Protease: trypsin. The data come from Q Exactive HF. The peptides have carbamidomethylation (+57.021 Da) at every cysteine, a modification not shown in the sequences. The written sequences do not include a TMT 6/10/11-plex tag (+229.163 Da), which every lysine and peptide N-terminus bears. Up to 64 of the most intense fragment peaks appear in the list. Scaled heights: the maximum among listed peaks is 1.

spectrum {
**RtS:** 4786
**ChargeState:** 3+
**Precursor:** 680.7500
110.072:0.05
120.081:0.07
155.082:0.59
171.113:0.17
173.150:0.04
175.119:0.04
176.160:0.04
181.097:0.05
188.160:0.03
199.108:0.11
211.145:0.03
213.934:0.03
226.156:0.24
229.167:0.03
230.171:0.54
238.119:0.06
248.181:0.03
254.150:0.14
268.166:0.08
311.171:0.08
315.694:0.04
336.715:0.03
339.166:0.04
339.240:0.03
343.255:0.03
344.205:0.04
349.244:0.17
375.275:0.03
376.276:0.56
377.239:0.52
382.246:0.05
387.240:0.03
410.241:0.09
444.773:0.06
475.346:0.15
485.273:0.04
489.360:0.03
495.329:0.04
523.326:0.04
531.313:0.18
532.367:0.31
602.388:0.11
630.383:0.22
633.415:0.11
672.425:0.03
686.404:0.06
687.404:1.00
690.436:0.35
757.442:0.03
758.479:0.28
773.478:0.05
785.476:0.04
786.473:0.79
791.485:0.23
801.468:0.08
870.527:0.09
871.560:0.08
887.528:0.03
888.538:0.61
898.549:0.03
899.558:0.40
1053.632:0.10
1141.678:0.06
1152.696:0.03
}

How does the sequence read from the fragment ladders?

The precursor sits at m/z 680.7500 with charge 3+, so the neutral mass is 2039.228 Da.

y ions in order from the C-terminus, measured from water plus a proton (19.018):
y1 376.276: +357.258 = K(+229.16)
y2 475.346: +99.070 = V
y3 532.367: +57.021 = G
y4 633.415: +101.048 = T
y5 690.436: +57.021 = G
y6 791.485: +101.049 = T
y7 888.538: +97.053 = P
y? 1141.678: +253.140 = a mass that would fit P + R
From the final y ion to the whole peptide (MH+): 898.56 = an unassigned stretch

The b series is read from the N-terminus and starts from a proton (1.007):
b1 377.239: +376.232 = F with the terminal +229.16
b3 531.313: +154.074 = a mass that would fit G + P
b4 630.383: +99.070 = V
b5 687.404: +57.021 = G
b6 786.473: +99.069 = V
b7 899.558: +113.085 = L/I
b9 1053.632: +154.074 = a mass that would fit G + P
b10 1152.696: +99.064 = V

Combined: F[gap 154.074]VGVL[gap 154.074]VPTGTGVK. These steps give only the mass of each gap. Read L as L or I.

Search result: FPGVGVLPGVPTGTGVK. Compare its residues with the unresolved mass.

154.074: PG, 154.074 by calculation
154.074: PG, 154.074 by calculation
Peptide mass: 2039.218 Da (calculated).

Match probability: 99%
Peak assignments: 687.404 (b(5)); 786.473 (b(6)); 888.538 (y(7)); 155.082 (internal PG); 376.276 (y(1)); 230.171 (cleaved tag); 377.239 (b(1)); 899.558 (b(7)); 690.436 (y(5)); 532.367 (y(3)); 758.479 (a(6)); 791.485 (y(6)); 630.383 (b(4)); 531.313 (b(3)); 171.113 (internal PT-CO); 349.244 (a(1)); 475.346 (y(2)); 254.150 (internal PGV); 199.108 (internal PT); 602.388 (a(4)); 633.415 (y(4)); 1053.632 (b(9)); 870.527 (y(7)-H2O); 410.241 (internal PGVGV); 268.166 (internal LPG); 871.560 (a(7)); 311.171 (internal PGVG); 120.081 (imm. F); 444.773 (y(7)^2); 1141.678 (y(10)); 773.478 (y(6)-H2O); 181.097 (internal PT-H2O); 523.326 (internal PGVGVL); 672.425 (y(5)-H2O); 336.715 (y(5)-H2O^2); 387.240 (y(6)-H2O^2); 1152.696 (b(10)); 211.145 (internal LP)